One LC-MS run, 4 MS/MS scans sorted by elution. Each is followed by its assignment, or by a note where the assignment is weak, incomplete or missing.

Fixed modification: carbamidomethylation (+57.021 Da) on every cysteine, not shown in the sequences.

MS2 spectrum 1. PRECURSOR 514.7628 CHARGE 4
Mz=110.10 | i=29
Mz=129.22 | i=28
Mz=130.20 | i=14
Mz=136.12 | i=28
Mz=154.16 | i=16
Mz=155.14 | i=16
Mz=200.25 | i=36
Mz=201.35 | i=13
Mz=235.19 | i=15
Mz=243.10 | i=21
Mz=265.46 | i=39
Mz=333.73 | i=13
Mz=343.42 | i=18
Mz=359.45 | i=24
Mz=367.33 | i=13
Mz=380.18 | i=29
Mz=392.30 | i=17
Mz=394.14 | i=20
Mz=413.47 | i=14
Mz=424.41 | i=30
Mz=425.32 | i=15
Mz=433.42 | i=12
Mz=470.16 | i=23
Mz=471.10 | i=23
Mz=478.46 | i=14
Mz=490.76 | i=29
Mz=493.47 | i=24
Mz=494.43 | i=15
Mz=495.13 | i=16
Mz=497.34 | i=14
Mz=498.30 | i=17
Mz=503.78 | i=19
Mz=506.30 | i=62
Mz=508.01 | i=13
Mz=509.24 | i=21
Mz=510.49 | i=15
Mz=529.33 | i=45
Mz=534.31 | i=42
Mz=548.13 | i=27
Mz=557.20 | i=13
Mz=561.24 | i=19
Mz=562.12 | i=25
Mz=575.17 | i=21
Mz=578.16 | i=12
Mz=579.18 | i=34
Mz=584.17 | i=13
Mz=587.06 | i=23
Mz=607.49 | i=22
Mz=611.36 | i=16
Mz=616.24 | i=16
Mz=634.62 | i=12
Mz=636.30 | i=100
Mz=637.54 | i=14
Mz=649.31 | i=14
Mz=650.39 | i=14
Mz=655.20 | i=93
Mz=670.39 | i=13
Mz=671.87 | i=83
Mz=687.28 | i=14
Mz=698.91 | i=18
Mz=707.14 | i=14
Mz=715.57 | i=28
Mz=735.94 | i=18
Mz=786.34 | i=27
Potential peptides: no peptide assigned

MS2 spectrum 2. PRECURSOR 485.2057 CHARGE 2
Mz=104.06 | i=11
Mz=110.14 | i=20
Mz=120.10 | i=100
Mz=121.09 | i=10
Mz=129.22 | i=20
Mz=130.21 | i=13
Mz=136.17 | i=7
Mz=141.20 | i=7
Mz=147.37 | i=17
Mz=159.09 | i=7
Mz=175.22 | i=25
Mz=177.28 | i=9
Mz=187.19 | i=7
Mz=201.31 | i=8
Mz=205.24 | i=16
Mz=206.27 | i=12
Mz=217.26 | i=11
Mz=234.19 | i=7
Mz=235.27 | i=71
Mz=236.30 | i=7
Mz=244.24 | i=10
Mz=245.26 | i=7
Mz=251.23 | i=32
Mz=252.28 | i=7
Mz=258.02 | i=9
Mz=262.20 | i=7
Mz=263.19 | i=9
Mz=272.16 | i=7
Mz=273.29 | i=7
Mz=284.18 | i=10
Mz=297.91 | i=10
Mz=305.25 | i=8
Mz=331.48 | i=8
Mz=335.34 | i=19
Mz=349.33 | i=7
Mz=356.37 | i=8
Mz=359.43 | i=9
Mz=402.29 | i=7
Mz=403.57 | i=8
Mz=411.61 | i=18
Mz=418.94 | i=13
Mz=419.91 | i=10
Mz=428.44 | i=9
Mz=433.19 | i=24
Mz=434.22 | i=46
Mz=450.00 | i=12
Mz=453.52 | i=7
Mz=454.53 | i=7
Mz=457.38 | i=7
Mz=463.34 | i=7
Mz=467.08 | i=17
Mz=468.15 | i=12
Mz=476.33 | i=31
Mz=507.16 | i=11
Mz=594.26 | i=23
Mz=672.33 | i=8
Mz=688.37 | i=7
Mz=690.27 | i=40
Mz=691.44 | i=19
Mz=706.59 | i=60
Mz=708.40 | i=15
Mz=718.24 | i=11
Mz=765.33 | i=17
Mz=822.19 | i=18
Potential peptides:
- FGGNCVCR (98%)
Elemental formula: C38H60N14O12S2; Species: Mus musculus
Peak assignments:
175.22 y1
335.34 y2
434.22 y3
594.26 y4
297.91 y4(2+)
708.40 y5
765.33 y6
822.19 y7
205.24 b2
262.20 b3
187.19 b2-H2O
244.24 b3-H2O
177.28 a2
234.19 a3
476.33 prec-H2O(2+)

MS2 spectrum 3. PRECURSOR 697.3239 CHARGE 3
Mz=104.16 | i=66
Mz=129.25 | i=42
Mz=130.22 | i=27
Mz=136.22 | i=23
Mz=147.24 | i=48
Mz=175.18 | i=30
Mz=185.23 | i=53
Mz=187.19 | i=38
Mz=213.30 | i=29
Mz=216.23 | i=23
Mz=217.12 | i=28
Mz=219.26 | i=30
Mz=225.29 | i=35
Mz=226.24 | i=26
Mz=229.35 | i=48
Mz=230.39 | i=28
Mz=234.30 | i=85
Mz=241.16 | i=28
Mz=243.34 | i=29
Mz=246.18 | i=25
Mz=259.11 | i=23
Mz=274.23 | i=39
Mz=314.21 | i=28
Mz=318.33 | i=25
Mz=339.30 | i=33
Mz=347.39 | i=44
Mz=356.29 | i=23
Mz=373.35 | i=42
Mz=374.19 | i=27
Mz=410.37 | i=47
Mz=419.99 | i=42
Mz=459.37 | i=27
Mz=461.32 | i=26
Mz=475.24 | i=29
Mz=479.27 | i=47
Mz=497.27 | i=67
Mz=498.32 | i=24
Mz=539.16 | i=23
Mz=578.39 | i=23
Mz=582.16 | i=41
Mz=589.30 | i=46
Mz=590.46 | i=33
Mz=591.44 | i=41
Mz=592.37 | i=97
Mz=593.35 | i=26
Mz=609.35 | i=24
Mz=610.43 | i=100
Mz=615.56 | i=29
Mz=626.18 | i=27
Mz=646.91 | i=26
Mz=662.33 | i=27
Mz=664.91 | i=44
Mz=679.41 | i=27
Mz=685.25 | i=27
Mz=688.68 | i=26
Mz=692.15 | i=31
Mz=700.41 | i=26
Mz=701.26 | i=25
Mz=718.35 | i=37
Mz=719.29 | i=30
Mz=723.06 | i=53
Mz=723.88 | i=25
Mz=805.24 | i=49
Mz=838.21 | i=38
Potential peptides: unassigned

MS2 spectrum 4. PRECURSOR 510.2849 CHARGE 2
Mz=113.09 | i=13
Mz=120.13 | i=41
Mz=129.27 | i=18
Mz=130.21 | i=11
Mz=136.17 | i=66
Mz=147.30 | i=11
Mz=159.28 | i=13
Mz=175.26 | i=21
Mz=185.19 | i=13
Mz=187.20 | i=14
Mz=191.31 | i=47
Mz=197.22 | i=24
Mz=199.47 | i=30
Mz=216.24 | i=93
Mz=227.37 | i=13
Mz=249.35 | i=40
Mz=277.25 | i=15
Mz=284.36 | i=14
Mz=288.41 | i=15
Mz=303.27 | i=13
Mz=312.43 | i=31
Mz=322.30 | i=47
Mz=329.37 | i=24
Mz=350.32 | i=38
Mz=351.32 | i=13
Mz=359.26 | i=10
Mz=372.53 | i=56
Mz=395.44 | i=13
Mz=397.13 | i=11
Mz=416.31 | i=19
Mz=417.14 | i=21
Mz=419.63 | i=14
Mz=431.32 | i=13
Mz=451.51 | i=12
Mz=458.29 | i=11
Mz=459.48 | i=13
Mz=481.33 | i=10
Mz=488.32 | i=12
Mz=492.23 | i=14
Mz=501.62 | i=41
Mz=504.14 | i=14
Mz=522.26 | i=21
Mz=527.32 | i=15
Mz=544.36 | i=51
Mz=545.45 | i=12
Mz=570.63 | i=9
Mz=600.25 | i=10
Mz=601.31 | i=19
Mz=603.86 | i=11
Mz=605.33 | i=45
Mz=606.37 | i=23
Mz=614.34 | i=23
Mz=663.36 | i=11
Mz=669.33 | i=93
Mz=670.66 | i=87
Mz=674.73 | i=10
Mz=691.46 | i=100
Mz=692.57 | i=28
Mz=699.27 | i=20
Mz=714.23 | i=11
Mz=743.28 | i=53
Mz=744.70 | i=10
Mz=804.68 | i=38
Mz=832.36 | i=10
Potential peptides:
- TNIFQIQR (98%)
Elemental formula: C45H74N14O13; Species: Mus musculus
Peak assignments:
175.26 y1
303.27 y2
416.31 y3
544.36 y4
691.46 y5
804.68 y6
216.24 b2
329.37 b3
458.29 b4-H2O
501.62 prec-H2O(2+)
120.13 F immonium
545.45 y4+i
692.57 y5+i

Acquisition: Taxonomy: Mus musculus. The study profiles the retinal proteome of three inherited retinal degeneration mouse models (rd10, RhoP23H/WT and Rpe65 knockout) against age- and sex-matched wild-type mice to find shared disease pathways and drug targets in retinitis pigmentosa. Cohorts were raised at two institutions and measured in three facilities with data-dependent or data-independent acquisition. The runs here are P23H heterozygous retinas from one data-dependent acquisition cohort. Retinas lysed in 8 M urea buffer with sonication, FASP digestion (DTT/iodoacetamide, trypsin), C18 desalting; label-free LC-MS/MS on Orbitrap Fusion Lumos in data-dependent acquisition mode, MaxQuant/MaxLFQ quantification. Sample details: material: retina; genotype: RhoP23H/WT heterozygous; health: retinitis pigmentosa model (autosomal dominant). The protein sample was treated with trypsin for digestion. Spectra were recorded on Orbitrap Fusion Lumos using HCD fragmentation. Low-resolution MS/MS; allow 0.5 m/z on fragment masses.